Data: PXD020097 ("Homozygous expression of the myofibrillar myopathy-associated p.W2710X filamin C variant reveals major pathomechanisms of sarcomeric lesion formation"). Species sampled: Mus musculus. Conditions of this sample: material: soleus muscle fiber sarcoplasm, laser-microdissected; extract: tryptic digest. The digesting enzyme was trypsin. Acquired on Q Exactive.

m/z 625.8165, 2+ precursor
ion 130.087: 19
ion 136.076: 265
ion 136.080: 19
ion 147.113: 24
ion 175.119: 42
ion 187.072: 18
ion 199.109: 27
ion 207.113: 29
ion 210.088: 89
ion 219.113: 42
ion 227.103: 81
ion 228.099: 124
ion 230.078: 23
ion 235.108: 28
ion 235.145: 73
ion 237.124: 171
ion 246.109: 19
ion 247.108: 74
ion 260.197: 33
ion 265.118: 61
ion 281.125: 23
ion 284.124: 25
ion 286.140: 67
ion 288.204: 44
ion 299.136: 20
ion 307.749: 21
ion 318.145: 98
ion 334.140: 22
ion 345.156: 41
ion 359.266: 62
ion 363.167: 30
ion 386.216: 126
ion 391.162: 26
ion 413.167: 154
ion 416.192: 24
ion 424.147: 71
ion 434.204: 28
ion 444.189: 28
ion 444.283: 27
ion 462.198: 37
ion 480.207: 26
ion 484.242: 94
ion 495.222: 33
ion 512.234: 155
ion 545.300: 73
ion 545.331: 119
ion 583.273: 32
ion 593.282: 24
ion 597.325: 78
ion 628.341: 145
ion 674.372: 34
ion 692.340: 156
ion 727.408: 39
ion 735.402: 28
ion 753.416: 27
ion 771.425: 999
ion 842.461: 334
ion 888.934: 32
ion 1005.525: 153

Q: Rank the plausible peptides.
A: GSTYAPEGEVLK
Conf.: 99%

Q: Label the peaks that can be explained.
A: {"130.087": "y1-NH3", "136.076": "immonium Y", "147.113": "y1", "187.072": "int(EG)", "199.109": "int(PE-CO)", "207.113": "int(YA-CO)", "227.103": "int(PE)", "228.099": "b3-H2O", "235.108": "int(YA)", "237.124": "int(TY-CO)", "246.109": "b3", "247.108": "int(TY-H2O)", "260.197": "y2", "265.118": "int(TY)", "284.124": "int(PEG)", "286.140": "int(GEV)", "359.266": "y3", "386.216": "y7++", "391.162": "b4-H2O", "413.167": "int(PEGE)", "462.198": "b5-H2O", "480.207": "b5", "512.234": "int(PEGEV)", "545.331": "y5", "674.372": "y6", "753.416": "y7-H2O", "771.425": "y7", "842.461": "y8", "1005.525": "y9"}